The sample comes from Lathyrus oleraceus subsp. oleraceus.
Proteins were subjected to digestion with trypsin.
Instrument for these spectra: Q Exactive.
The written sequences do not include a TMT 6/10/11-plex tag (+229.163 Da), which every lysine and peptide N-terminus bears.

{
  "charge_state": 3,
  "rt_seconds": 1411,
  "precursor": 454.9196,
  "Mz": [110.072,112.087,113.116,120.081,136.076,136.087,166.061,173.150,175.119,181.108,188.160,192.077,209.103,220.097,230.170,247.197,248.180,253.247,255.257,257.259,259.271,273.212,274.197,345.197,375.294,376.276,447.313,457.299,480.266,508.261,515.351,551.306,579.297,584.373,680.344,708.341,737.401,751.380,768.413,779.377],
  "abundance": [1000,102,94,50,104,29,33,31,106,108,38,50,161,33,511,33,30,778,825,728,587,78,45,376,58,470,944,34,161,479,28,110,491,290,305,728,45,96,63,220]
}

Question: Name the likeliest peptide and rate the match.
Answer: DYAEAHAK - secure

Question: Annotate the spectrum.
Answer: y1 at 376.276, y2 at 447.313, y3 at 584.373, b1 at 345.197, b2 at 508.261, b3 at 579.297, b4 at 708.341, b5 at 779.377, a2 at 480.266, a3 at 551.306, a4 at 680.344, a5 at 751.380, AH-CO internal at 181.108, AH internal at 209.103, imm H at 110.072, imm Y at 136.076, intact tag at 230.170

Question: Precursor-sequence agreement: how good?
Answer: Referenced to the computed m/z of 454.9188, the error is +1.8 ppm.

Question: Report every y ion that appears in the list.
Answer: y1, y2 and y3.